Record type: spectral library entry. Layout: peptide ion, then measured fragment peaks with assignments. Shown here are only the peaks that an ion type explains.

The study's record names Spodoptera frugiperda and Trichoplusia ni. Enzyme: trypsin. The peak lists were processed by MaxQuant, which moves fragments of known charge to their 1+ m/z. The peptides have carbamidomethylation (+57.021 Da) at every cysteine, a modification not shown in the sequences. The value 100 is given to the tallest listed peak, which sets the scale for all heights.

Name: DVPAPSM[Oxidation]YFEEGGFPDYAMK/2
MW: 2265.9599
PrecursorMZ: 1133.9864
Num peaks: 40
120.0811 17 imm. F
129.1025 20 y1-H2O
130.0865 15 y1-NH3
136.0759 22 imm. Y
141.1024 42 int(PA-CO)
147.1129 31 y1
157.0973 11 int(PS-CO)
167.0816 9 int(PS-H2O)
169.0973 67 int(PA)
185.0923 20 int(PS)
187.1079 38 a2
213.0872 27 int(PD)
215.1030 19 b2
235.0748 7 int(SM[Oxidation])
278.1533 39 y2
312.1554 30 b3
314.1155 21 int(PSM[Oxidation]-H2O)
332.1273 32 int(PSM[Oxidation])
349.1913 30 y3
353.1816 9 int(PAPS)
376.1501 23 int(PDY)
447.1877 26 int(PDYA)
495.1891 22 int(PSM[Oxidation]Y)
500.2184 7 int(PAPSM[Oxidation])
512.2556 50 y4
578.2318 12 int(PDYAM)
642.2586 11 int(PSM[Oxidation]YF)
663.2821 8 int(PAPSM[Oxidation]Y)
724.3335 100 y6
771.3018 11 int(PSM[Oxidation]YFE)
871.4005 14 y7
928.4230 15 y8
985.4443 50 y9
1097.4626 9 y10-NH3
1114.4867 25 y10
1243.5300 31 y11
1390.5990 32 y12
1553.6611 21 y13
1820.7834 30 y16-CH4SO
1884.7830 20 y16
P(correct): 0.99

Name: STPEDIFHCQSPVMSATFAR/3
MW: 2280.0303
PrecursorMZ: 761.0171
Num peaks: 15
110.0716 65 imm. H
120.0810 100 imm. F
161.0920 42 a2
175.1190 55 y1
189.0870 34 b2
342.1295 32 int(PED)
565.3117 22 y5
652.3405 57 y6
746.3452 22 y13^2+
783.3816 68 y7
882.4435 23 y8
979.5036 73 y9
1066.5406 34 y10
1354.6251 29 y12
2092.9565 21 y18
P(correct): 0.99

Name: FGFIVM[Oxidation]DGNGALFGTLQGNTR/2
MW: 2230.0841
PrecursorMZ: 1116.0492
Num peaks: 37
120.0810 100 imm. F
175.1190 28 y1
185.1651 6 int(IV-CO)
205.0973 22 b2
213.1593 5 int(IV)
233.1648 13 int(FI-CO)
242.1493 5 int(LQ)
247.1103 7 int(VM[Oxidation])
261.1591 7 int(FI)
263.0693 6 int(M[Oxidation]D)
276.1667 9 y2
318.1807 15 int(GFI)
352.1660 87 b3
362.1387 6 int(VM[Oxidation]D)
417.2505 8 int(GFIV)
437.2552 30 a4
447.2323 36 y4
465.2513 14 b4
558.2650 10 y5-NH3
575.2910 27 y5
688.3770 21 y6
789.4238 15 y7
829.4180 5 y8-NH3
846.4407 76 y8
976.4786 6 y9-NH3
993.5099 71 y9
1106.5931 47 y10
1177.6281 18 y11
1234.6530 43 y12
1331.6580 8 y13-NH3
1348.6877 16 y13
1405.7175 59 y14
1503.7258 6 y15-NH3
1520.7449 40 y15
1603.7828 34 y16-CH4SO
1667.7922 13 y16
1702.8530 20 y17-CH4SO
P(correct): 0.99